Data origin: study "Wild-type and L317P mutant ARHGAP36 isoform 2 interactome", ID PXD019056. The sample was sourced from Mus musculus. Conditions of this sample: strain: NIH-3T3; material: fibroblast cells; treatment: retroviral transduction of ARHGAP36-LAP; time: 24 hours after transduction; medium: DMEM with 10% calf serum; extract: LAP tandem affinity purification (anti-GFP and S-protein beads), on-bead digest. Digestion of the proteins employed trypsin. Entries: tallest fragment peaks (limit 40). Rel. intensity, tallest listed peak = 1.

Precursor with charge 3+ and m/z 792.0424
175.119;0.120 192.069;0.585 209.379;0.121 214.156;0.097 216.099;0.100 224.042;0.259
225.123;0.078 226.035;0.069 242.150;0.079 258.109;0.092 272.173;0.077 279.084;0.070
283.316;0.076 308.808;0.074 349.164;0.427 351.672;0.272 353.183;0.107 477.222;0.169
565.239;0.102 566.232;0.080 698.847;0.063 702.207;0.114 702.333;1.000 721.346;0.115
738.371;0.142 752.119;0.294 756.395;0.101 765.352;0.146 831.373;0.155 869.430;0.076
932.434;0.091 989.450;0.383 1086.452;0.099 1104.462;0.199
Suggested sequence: QIQEGTVLWSQDGTEPQQC(+71.04)R
Match probability: 0.99
Alternatives: none
Modifications: propionamide on C19
Molecular formula: C99H156N30O36S
Monoisotopic mass: 2373.1019 Da
Mass error: +1.5 ppm
Explained intensity: 62%
Cleavages seen: 10 of 19
Protein match: Protein transport protein Sec16A (Sec16a, E9QAT4)
Location: 1901-1920
Measured neutral mass: 2373.105 Da
Order not shown by the fragments: Q1-I2, Q3-V7, L8-Q11, P16-Q17
Fragment assignments: y1 (175.119); a2 (214.156); int. SQ (216.099); b2-NH3 (225.123); b2 (242.150); int. QE (258.109); y2 (349.164); y5++ (351.672); b3-NH3 (353.183); y3 (477.222); y5 (702.333); b7-H2O (738.371); b7 (756.395); y6 (831.373); y7 (932.434); y8 (989.450); y9-H2O (1086.452); y9 (1104.462)